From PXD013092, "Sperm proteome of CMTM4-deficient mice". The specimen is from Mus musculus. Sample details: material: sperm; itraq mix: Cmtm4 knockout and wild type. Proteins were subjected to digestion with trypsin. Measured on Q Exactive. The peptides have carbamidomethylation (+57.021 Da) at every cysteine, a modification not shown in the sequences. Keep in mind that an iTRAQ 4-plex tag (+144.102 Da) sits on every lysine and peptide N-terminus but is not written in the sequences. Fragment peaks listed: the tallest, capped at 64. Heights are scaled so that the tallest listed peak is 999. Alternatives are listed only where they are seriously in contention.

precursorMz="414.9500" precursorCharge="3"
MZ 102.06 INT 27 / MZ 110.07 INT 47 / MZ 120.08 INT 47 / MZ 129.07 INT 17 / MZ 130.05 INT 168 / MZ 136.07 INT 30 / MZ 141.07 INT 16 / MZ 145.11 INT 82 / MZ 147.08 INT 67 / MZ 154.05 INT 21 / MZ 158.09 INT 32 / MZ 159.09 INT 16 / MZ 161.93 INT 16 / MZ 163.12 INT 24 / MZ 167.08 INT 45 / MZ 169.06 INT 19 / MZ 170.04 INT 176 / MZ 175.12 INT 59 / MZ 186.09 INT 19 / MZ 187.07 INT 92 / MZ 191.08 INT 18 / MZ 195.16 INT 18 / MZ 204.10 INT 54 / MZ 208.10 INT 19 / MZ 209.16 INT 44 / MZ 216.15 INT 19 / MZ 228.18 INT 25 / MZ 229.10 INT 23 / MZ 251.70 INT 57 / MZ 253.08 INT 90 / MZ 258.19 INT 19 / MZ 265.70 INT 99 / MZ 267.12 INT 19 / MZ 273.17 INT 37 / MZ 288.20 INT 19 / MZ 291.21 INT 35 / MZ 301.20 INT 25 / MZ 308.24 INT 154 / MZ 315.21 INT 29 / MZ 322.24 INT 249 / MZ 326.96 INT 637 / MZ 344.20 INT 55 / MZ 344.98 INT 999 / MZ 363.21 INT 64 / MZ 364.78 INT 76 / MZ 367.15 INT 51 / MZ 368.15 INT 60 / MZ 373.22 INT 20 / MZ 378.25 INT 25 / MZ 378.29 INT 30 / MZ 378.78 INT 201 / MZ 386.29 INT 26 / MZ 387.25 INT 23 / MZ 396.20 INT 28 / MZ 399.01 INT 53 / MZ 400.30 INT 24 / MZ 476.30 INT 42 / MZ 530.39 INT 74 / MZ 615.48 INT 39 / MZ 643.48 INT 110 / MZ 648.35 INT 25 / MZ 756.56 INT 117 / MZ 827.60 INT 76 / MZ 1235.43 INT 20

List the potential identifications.
KLLLAIVGQ - 99%

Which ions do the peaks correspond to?
y1 147.08, y2 204.10, b1 2+ 209.16, b2 530.39, b2 2+ 265.70, b3 643.48, b3 2+ 322.24, b4 756.56, b4 2+ 378.78, b5 827.60, y1-H2O 129.07, y1-NH3 130.05, y2-H2O 186.09, y2-NH3 187.07, a3 615.48, cleaved tag 145.11